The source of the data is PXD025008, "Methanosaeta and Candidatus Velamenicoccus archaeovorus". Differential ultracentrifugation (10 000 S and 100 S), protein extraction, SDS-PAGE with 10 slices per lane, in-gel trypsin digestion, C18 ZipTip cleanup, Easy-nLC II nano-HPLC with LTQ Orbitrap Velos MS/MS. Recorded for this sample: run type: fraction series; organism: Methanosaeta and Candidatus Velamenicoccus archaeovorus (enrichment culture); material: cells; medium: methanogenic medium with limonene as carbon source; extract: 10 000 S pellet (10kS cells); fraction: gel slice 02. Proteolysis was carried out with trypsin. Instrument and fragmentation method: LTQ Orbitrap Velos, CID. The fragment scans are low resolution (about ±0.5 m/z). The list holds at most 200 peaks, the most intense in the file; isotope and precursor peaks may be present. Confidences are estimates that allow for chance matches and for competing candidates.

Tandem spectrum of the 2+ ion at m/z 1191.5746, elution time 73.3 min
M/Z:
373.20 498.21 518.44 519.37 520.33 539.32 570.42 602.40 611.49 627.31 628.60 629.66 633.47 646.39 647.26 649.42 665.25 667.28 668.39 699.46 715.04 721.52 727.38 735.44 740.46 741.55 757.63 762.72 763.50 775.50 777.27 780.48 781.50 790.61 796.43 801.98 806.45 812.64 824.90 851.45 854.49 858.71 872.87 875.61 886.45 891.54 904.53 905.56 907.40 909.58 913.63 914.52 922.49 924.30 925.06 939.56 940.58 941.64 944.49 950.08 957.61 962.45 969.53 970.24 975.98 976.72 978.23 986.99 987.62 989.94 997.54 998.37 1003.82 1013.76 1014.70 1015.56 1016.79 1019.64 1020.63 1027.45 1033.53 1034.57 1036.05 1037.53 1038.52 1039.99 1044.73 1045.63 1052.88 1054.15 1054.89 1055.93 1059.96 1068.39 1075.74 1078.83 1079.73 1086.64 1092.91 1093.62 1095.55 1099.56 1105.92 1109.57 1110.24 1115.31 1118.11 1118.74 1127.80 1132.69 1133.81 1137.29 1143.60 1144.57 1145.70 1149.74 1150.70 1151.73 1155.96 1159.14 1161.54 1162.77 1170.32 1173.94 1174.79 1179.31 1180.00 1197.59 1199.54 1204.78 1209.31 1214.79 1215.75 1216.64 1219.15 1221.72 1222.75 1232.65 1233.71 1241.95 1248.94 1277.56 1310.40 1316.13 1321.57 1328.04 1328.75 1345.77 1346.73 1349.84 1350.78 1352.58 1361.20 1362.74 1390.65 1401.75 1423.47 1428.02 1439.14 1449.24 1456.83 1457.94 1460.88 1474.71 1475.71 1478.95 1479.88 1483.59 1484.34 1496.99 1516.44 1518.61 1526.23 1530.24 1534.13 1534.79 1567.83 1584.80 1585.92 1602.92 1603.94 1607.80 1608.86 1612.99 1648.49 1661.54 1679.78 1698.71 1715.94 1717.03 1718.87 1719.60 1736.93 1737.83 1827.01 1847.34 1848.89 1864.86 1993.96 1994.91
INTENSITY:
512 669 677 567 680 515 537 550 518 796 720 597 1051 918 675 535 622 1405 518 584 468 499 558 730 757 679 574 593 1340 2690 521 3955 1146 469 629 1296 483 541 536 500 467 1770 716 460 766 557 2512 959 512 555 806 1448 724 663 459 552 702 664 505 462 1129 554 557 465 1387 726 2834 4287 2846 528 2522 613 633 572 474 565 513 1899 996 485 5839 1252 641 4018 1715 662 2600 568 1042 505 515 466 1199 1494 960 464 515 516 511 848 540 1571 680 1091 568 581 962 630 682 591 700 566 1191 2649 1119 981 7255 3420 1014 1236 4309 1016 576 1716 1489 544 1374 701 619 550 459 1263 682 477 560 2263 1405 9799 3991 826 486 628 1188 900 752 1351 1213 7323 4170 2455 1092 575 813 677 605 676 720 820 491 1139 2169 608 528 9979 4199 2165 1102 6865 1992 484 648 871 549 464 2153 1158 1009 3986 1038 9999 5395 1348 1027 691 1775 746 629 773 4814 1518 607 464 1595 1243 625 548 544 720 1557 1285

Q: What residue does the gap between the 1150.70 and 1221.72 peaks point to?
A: It works out to 71.02, which fits alanine (A) (residue mass 71.04).

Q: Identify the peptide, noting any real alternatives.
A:
- FFDEQIKELAQEEEQEIEK, 99%

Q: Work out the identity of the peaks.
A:
y4: 518.44
b4: 539.32
y5: 646.39
b5-H2O: 649.42
b5: 667.28
b5 isotope: 668.39
b6-NH3: 763.50
y6: 775.50
b6: 780.48
b6 isotope: 781.50
y13++: 801.98
y14++: 858.71
b7-NH3: 891.54
y7: 904.53
y7 isotope: 905.56
y16++: 986.99
b16++: 997.54
y8-H2O: 1015.56
b8-H2O: 1019.64
y8: 1033.53
y8 isotope: 1034.57
b8: 1037.53
b8 isotope: 1038.52
y17++: 1044.73
y18++: 1118.11
b9-H2O: 1132.69
y9-H2O: 1143.60
y9-NH3: 1144.57
y9-NH3 isotope: 1145.70
b9: 1150.70
b9 isotope: 1151.73
y9: 1161.54
b10: 1221.72
b10 isotope: 1222.75
y10: 1232.65
y10 isotope: 1233.71
y11-NH3: 1328.75
y11: 1345.77
y11 isotope: 1346.73
b11: 1349.84
b11 isotope: 1350.78
b12-H2O: 1460.88
y12: 1474.71
y12 isotope: 1475.71
b12: 1478.95
b12 isotope: 1479.88
y13: 1602.92
y13 isotope: 1603.94
b13: 1607.80
b13 isotope: 1608.86
y14: 1715.94
y14 isotope: 1717.03
b14-H2O: 1718.87
b14: 1736.93
b14 isotope: 1737.83
y15-NH3: 1827.01
b15: 1864.86
b16: 1993.96
b16 isotope: 1994.91